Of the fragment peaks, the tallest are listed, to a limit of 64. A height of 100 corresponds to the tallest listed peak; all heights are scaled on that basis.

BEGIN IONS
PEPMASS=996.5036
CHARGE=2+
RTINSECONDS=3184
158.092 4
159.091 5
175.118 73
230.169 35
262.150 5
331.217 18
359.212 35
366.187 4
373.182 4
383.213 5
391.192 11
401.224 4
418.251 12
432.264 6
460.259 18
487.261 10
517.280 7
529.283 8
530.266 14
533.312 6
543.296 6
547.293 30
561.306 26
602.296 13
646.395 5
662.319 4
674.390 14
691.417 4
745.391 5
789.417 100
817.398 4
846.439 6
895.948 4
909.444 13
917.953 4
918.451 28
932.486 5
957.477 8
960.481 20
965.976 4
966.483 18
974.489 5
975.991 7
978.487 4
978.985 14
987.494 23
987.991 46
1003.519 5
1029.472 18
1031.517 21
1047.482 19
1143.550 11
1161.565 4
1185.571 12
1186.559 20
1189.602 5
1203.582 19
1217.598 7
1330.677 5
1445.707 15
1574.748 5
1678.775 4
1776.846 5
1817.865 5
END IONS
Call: [+229.1629]-ETTLDGNAWLDESRR
Match confidence: 99%
Monoisotopic mass: 1990.9911 Da; Mass error: +0.8 ppm; Matched intensity: 76%; Backbone bonds with an ion: 14 of 14; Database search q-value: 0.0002; Protein: Alpha-mannosidase (LManII, Q8IPB7); Position in protein: 955-969; Protein's organism: Drosophila melanogaster; Precursor neutral mass: 1990.993 Da; Stretches of unproven order: none
Peak assignments: 175.118 (y1 +R) | 331.217 (y2 +R) | 418.251 (y3 +S) | 547.293 (y4 +E) | 662.319 (y5 +D) | 1203.582 (y10) | 602.296 (y10²⁺) | 817.398 (y14²⁺) | 359.212 (b1 +[+229.1629]-E) | 460.259 (b2 +T) | 561.306 (b3 +T) | 674.390 (b4 +L) | 789.417 (b5 +D) | 846.439 (b6 +G) | 960.481 (b7 +N) | 1031.517 (b8 +A) | 1217.598 (b9 +W) | 1330.677 (b10 +L) | 1445.707 (b11 +D) | 1574.748 (b12 +E) | 1817.865 (b14 +SR) | 909.444 (b14²⁺) | 158.092 (y1-NH3) | 401.224 (y3-NH3) | 529.283 (y4-H2O) | 530.266 (y4-NH3) | 1185.571 (y10-H2O) | 1186.559 (y10-NH3) | 543.296 (b3-H2O) | 432.264 (a2) | 533.312 (a3) | 646.395 (a4) | 932.486 (a7) | 1003.519 (a8) | 1189.602 (a9) | 987.494 (parent-H2O²⁺) | 987.991 (parent-NH3²⁺) | 373.182 (int. ESR) | 159.091 (Imm-W) | 230.169 (whole tag)

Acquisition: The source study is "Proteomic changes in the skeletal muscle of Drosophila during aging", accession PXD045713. The sample was prepared from Drosophila melanogaster. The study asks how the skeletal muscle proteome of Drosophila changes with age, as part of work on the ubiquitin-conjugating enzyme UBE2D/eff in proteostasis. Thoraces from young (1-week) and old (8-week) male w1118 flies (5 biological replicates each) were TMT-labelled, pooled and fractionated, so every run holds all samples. Digestion protease: trypsin. Run on Orbitrap Fusion, fragmented with HCD.